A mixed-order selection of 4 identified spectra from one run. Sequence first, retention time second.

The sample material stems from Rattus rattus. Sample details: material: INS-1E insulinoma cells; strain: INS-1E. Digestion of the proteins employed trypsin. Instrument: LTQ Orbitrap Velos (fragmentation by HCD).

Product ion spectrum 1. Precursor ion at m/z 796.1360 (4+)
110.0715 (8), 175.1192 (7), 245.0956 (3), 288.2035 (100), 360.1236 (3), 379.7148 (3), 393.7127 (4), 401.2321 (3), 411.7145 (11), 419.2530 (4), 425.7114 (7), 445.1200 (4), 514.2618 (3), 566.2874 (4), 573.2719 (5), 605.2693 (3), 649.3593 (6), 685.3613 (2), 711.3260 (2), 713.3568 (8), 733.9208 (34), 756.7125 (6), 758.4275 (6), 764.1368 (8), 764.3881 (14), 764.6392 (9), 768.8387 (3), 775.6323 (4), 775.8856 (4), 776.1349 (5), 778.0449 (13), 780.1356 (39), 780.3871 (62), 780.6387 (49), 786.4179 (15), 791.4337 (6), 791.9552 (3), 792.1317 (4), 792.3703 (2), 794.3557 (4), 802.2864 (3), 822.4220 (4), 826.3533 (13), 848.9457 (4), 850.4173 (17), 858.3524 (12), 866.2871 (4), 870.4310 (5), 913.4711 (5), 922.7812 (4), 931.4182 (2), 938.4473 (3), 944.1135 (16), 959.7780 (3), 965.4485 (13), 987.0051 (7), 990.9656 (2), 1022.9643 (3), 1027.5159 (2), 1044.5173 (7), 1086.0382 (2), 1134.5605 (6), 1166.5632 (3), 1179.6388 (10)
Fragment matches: 175.1192: y1 +R, 288.2035: y2 +L, 401.2321: y6^2, 733.9208: y12^2, 791.4337: y13^2 +D, 848.9457: y14^2 +D, 913.4711: y15^2 +E, 987.0051: y16^2 +F, 1166.5632: y19^2 +PM[Oxidation]D, 778.0449: y19^3, 419.2530: b1 +[iTRAQ8plex]-N, 566.2874: b2 +M[Oxidation], 713.3568: b3 +F, 850.4173: b4 +H, 425.7114: b4^2, 605.2693: b7^2 +PM[Oxidation]D, 858.3524: b11^2, 965.4485: b21^3, 514.2618: y4-H2O, 1027.5159: y8-NH3, 1134.5605: y19-CH4SO^2, 649.3593: b3-CH4SO, 786.4179: b4-CH4SO, 685.3613: a3, 822.4220: a4, 780.1356: precursor-CH4SO^4, 245.0956: internal-PM[Oxidation], 360.1236: internal-PM[Oxidation]D, 110.0715: imm H, 780.3871: precursor-CH4SO^4 isotope, 780.6387: precursor-CH4SO^4 2nd isotope
ID: [iTRAQ8plex]-NM[Oxidation]FHPM[Oxidation]DFEDDPLVLNEIREDLR
Match probability: 99%
RT (min): 56.3

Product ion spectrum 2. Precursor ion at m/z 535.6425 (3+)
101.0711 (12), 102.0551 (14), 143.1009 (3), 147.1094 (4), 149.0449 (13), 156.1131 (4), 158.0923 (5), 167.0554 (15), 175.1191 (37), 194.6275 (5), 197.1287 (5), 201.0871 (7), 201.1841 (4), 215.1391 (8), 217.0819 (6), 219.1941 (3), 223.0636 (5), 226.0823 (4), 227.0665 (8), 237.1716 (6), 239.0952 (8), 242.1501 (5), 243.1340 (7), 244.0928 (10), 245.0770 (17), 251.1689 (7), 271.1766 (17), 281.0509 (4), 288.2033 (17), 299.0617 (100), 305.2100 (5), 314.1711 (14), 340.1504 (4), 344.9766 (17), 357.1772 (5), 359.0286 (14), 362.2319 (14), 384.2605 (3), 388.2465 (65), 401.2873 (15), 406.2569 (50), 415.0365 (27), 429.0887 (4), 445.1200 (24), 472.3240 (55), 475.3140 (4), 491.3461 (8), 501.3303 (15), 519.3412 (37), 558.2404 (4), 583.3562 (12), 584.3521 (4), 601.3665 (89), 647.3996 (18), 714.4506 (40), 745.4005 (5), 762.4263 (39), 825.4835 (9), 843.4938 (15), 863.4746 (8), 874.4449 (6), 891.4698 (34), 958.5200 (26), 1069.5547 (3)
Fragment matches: 175.1191: y1 +R, 288.2033: y2 +L, 401.2873: y3 +I, 472.3240: y4 +A, 601.3665: y5 +E, 714.4506: y6 +I, 843.4938: y7 +E, 958.5200: y8 +D, 406.2569: b1 +[iTRAQ8plex]-T, 519.3412: b2 +L, 647.3996: b3 +Q, 762.4263: b4 +D, 891.4698: b5 +E, 158.0923: y1-NH3, 271.1766: y2-NH3, 384.2605: y3-NH3, 583.3562: y5-H2O, 825.4835: y7-H2O, 1069.5547: y9-NH3, 501.3303: b2-H2O, 745.4005: b4-NH3, 874.4449: b5-NH3, 491.3461: a2, 863.4746: a5, 201.0871: internal-EA, 215.1391: internal-EI-CO, 217.0819: internal-DE-CO, 227.0665: internal-DE-H2O, 242.1501: internal-LQ, 243.1340: internal-EI, 244.0928: internal-QD, 245.0770: internal-DE, 314.1711: internal-IEA, 357.1772: internal-LQD, 101.0711: imm Q, 102.0551: imm E, 305.2100: whole tag, 584.3521: y5-H2O isotope
ID: [iTRAQ8plex]-TLQDEIEAILR
Match probability: 99%
RT (min): 63.4

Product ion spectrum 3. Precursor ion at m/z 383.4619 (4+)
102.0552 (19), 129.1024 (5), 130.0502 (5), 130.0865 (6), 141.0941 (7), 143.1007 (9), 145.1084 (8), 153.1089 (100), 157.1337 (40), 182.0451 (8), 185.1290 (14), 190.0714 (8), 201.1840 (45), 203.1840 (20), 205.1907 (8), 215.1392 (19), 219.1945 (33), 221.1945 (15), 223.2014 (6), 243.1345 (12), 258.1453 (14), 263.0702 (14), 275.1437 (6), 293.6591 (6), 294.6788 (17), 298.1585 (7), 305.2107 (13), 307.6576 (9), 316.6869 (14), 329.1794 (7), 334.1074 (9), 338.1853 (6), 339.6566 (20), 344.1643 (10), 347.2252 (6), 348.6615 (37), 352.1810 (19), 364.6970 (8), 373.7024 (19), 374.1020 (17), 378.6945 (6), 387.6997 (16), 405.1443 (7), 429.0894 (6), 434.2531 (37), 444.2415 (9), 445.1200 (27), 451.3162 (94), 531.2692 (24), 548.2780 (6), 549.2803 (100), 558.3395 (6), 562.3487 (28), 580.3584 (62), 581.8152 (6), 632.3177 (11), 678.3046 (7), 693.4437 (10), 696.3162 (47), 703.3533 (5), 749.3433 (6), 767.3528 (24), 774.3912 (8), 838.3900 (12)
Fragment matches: 451.3162: y1 +K[iTRAQ8plex], 580.3584: y2 +E, 693.4437: y3 +L, 347.2252: y3^2, 434.2531: b1 +[iTRAQ8plex]-E, 549.2803: b2 +D, 696.3162: b3 +M[Oxidation], 767.3528: b4 +A, 838.3900: b5 +A, 562.3487: y2-H2O, 531.2692: b2-H2O, 632.3177: b3-CH4SO, 678.3046: b3-H2O, 703.3533: b4-CH4SO, 749.3433: b4-H2O, 774.3912: b5-CH4SO, 334.1074: internal-DM[Oxidation]A, 405.1443: internal-DM[Oxidation]AA, 102.0552: imm E, 305.2107: whole tag
ID: [iTRAQ8plex]-EDM[Oxidation]AALEK[iTRAQ8plex]
Match probability: 99%
RT (min): 21.5

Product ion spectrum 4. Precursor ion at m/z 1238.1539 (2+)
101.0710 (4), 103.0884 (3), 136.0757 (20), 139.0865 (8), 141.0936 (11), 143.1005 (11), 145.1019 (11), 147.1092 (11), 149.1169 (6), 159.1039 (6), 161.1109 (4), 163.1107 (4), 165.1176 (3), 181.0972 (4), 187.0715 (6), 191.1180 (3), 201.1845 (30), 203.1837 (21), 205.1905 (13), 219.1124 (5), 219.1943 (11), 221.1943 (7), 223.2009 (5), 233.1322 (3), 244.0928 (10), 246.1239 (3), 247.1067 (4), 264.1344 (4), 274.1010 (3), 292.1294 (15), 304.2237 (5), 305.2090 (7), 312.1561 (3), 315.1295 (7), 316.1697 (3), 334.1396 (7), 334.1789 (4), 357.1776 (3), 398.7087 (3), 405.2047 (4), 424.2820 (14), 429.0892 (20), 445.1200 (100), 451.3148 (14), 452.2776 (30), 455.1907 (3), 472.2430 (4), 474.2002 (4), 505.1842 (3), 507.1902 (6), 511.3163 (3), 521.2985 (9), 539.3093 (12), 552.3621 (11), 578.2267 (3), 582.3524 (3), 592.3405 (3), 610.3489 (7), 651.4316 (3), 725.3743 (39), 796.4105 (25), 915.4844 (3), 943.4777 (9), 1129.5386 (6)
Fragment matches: 451.3148: y1 +K[iTRAQ8plex], 552.3621: y2 +T, 651.4316: y3 +V, 452.2776: b1 +[iTRAQ8plex]-F, 539.3093: b2 +S, 610.3489: b3 +A, 725.3743: b4 +D, 796.4105: b5 +A, 943.4777: b6 +F, 1129.5386: b8 +AD, 521.2985: b2-H2O, 592.3405: b3-H2O, 424.2820: a1, 511.3163: a2, 582.3524: a3, 915.4844: a6, 274.1010: internal-SAD, 315.1295: internal-ADQ, 334.1396: internal-DAF, 357.1776: internal-DQL, 405.2047: internal-QLY, 455.1907: internal-YQY, 101.0710: imm Q, 136.0757: imm Y, 305.2090: whole tag
ID: [iTRAQ8plex]-FSADAFADQLYQYVTK[iTRAQ8plex]
Match probability: 99%
RT (min): 63.7